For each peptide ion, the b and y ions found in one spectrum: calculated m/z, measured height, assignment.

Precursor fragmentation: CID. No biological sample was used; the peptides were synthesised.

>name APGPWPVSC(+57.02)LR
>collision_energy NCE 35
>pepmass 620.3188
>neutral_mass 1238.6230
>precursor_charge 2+
226.119 ... 0.02 [b3]
288.203 ... 0.02 [y2]
323.171 ... 0.04 [b4]
366.197 ... 0.04 [y6++]
448.234 ... 0.03 [y3]
459.237 ... 0.11 [y7++]
507.763 ... 0.22 [y8++]
509.251 ... 0.20 [b5]
535.266 ... 0.16 [y4]
536.274 ... 0.29 [y9++]
584.800 ... 0.54 [y10++]
606.303 ... 0.07 [b6]
634.334 ... 0.06 [y5]
705.372 ... 0.05 [b7]
731.387 ... 1.00 [y6]
792.404 ... 0.07 [b8]
917.466 ... 0.09 [y7]
1014.519 ... 0.07 [y8]
1065.519 ... 0.04 [b10]
1071.540 ... 0.23 [y9]

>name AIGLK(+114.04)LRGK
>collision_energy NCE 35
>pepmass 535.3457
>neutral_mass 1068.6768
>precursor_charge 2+
185.128 ... 0.04 [b2]
204.134 ... 0.03 [y2]
242.150 ... 0.08 [b3]
355.234 ... 0.02 [b4]
355.732 ... 0.02 [b6++]
358.232 ... 0.07 [y5++]
360.235 ... 0.07 [y3]
414.774 ... 0.13 [y6++]
443.285 ... 1.00 [y7++]
473.319 ... 0.22 [y4]
499.827 ... 0.15 [y8++]
597.372 ... 0.05 [b5]
710.456 ... 0.03 [b6]
715.457 ... 0.26 [y5]
828.541 ... 0.03 [y6]
866.557 ... 0.06 [b7]
885.563 ... 0.31 [y7]
923.578 ... 0.02 [b8]

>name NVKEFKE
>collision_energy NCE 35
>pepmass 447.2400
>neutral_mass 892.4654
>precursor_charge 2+
148.060 ... 0.16 [y1]
214.119 ... 0.24 [b2]
276.155 ... 0.15 [y2]
276.637 ... 0.02 [y4++]
340.684 ... 0.15 [y5++]
342.214 ... 0.06 [b3]
373.713 ... 0.19 [b6++]
390.219 ... 0.25 [y6++]
423.224 ... 0.36 [y3]
471.256 ... 0.28 [b4]
552.266 ... 0.22 [y4]
618.325 ... 0.24 [b5]
680.361 ... 1.00 [y5]
746.420 ... 0.30 [b6]
779.430 ... 0.04 [y6]

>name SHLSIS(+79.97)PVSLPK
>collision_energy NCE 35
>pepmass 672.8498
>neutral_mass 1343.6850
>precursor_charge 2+
225.098 ... 0.65 [b2]
244.166 ... 0.38 [y2]
338.182 ... 0.85 [b3]
357.250 ... 0.20 [y3]
401.678 ... 0.03 [b7++]
404.204 ... 0.02 [y7++]
425.214 ... 0.20 [b4]
444.282 ... 0.29 [y4]
451.213 ... 0.01 [b8++]
460.746 ... 0.04 [y8++]
494.729 ... 0.01 [b9++]
504.262 ... 0.04 [y9++]
538.298 ... 0.22 [b5]
543.350 ... 0.09 [y5]
551.271 ... 0.08 [b10++]
560.804 ... 0.14 [y10++]
599.797 ... 0.09 [b11++]
629.334 ... 0.27 [y11++]
640.403 ... 1.00 [y6]
705.297 ... 0.02 [b6]
802.349 ... 0.03 [b7]
807.401 ... 0.45 [y7]
901.418 ... 0.11 [b8]
920.485 ... 0.22 [y8]
988.450 ... 0.05 [b9]
1007.517 ... 0.83 [y9]
1101.534 ... 0.29 [b10]
1120.601 ... 0.67 [y10]
1198.587 ... 0.02 [b11]

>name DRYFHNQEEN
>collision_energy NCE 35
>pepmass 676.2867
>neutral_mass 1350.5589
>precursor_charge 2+
272.135 ... 0.04 [b2]
360.167 ... 0.02 [b5++]
391.146 ... 0.03 [y3]
417.188 ... 0.02 [b6++]
435.199 ... 0.04 [b3]
481.217 ... 0.20 [b7++]
519.205 ... 0.03 [y4]
545.739 ... 0.44 [b8++]
582.267 ... 0.20 [b4]
610.260 ... 1.00 [b9++]
618.773 ... 0.33 [y9++]
633.247 ... 0.13 [y5]
719.326 ... 0.49 [b5]
770.306 ... 0.17 [y6]
833.369 ... 0.17 [b6]
917.375 ... 0.02 [y7]
961.427 ... 0.17 [b7]
1080.438 ... 0.03 [y8]
1090.470 ... 0.05 [b8]

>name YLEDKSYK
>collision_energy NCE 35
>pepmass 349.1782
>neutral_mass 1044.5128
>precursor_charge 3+
147.113 ... 0.04 [y1]
199.108 ... 0.01 [y3++]
263.155 ... 0.09 [y4++]
277.155 ... 0.19 [b2]
310.176 ... 0.06 [y2]
320.669 ... 0.27 [y5++]
325.163 ... 0.02 [b5++]
385.190 ... 0.56 [y6++]
397.208 ... 0.08 [y3]
406.197 ... 0.03 [b3]
441.732 ... 1.00 [y7++]
450.211 ... 0.03 [b7++]
521.224 ... 0.03 [b4]
640.330 ... 0.02 [y5]